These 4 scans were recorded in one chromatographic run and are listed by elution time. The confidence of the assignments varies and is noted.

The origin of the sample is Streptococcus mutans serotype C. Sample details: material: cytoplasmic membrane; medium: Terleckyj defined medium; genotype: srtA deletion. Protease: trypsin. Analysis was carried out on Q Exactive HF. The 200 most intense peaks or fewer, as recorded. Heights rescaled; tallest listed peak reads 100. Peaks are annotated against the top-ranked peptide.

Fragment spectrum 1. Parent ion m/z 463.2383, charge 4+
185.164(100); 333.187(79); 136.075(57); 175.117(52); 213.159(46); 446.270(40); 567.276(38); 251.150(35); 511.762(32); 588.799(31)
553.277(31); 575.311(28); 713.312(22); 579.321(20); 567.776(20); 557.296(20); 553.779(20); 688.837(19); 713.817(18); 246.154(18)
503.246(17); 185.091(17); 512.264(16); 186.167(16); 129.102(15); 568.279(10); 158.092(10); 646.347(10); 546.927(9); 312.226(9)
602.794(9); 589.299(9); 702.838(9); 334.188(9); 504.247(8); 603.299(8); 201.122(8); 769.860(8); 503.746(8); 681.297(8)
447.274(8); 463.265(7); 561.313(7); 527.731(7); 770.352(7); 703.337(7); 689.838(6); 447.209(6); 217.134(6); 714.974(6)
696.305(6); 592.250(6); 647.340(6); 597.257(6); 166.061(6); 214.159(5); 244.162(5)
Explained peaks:
- 185.164: a2
- 333.187: y3
- 175.117: y1
- 213.159: b2
- 446.270: y4
- 575.311: y5
- 713.312: y13^2+
- 557.296: y5-H2O
- 713.817: y13^2+ isotope
- 246.154: y2
- 186.167: a2 isotope
- 158.092: y1-NH3
- 646.347: y6
- 312.226: b3
- 334.188: y3 isotope
- 201.122: internal-LS
- 769.860: y14^2+
- 447.274: y4 isotope
- 592.250: y11^2+
Sequences that fit:
- VLVILEEGNQAAELSAR + a calcium ion in place of two protons (+37.947 Da) (site open) - fairly high, 90%

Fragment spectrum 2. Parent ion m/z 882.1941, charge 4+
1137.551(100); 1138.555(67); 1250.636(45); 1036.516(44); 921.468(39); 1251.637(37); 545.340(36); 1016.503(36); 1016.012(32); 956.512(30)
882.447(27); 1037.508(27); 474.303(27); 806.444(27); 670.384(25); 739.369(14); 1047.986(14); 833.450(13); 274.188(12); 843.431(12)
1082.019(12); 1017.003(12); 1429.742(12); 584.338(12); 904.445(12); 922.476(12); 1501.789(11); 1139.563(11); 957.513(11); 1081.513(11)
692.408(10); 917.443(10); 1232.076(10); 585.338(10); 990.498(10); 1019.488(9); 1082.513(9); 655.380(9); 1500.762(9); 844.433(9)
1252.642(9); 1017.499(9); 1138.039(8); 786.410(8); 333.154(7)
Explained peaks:
- 1137.551: y10
- 1138.555: y10 isotope
- 1250.636: y11
- 1036.516: y9
- 921.468: y8
- 1251.637: y11 isotope
- 545.340: y5
- 1016.012: b21^2+
- 956.512: b10
- 474.303: y4
- 806.444: y7
- 739.369: y13-NH3^2+
- 274.188: y2
- 843.431: b9
- 1082.019: b22^2+ isotope
- 1429.742: b15
- 584.338: b6
- 904.445: y8-NH3
- 922.476: y8 isotope
- 1139.563: y10 2nd isotope
- 957.513: b10 isotope
- 1081.513: b22^2+
- 692.408: y6
- 585.338: b6 isotope
- 1019.488: y9-NH3
- 1082.513: b22^2+ 2nd isotope
- 655.380: b7
- 1500.762: b16
- 844.433: b9 isotope
- 1252.642: y11 2nd isotope
- 786.410: b8
- 333.154: internal-NFA
Sequences that fit:
- KADIGVAMGITGTDVAKESADMILTDDNFASIVR via the M+1 peak - high, 99%
Calculated monoisotopic mass: 3523.7538 Da

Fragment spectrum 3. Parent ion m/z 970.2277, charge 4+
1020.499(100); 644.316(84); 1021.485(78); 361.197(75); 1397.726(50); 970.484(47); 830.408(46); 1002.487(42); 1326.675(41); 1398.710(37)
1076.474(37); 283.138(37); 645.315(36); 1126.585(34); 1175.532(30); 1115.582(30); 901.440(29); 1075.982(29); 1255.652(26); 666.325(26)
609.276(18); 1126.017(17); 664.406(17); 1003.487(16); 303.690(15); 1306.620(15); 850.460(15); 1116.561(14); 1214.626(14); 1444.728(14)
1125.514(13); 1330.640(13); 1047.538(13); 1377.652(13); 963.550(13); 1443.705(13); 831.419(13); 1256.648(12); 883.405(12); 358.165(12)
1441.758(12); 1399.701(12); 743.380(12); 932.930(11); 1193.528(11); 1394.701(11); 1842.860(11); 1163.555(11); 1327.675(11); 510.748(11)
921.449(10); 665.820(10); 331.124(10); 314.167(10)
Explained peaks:
- 1020.499: y18-H2O^2+
- 1397.726: y12
- 1326.675: y11
- 283.138: internal-PAN
- 1175.532: b22-NH3^2+
- 901.440: b17-H2O^2+
- 1255.652: y10
- 664.406: y5
- 850.460: y7
- 963.550: y8
- 1256.648: y10 isotope
- 1163.555: b32^3+
- 1327.675: y11 isotope
- 921.449: y16^2+
Sequences that fit:
- TFPANPGEAHNLSELIQTDEDSIAAEYLADFKELK via the M+1 peak - low, 50%

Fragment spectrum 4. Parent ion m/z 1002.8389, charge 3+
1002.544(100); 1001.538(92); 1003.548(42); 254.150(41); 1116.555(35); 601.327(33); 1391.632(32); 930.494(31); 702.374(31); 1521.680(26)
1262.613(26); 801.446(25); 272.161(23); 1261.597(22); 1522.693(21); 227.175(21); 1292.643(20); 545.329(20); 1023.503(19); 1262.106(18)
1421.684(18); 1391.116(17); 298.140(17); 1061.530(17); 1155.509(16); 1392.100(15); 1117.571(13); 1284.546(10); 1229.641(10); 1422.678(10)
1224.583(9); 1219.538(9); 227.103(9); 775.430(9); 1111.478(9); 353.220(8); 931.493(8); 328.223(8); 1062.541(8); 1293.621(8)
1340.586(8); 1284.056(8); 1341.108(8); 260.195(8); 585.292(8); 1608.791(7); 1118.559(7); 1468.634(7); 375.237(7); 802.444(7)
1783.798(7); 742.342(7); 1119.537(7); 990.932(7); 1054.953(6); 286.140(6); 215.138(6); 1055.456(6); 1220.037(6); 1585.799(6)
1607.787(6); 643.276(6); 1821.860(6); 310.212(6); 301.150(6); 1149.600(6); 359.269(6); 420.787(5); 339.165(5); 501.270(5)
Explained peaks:
- 254.150: b3-H2O
- 1116.555: y10
- 1262.613: y23^2+ 2nd isotope
- 272.161: b3
- 1261.597: y23^2+
- 1292.643: b12
- 545.329: y5
- 1262.106: y23^2+ isotope
- 1421.684: b13
- 1229.641: y11
- 1422.678: b13 isotope
- 775.430: y7
- 353.220: b4-H2O
- 260.195: y2
- 286.140: internal-PTS
- 1585.799: y15
- 643.276: internal-PEMVGE
- 301.150: internal-SVN
- 359.269: y3
- 501.270: y9^2+
Sequences that fit:
- ALSVNPEAILFDEPTSALDPEMVGEVLK plus a sodium ion in place of a proton (+21.982 Da), site not determined - low, 40%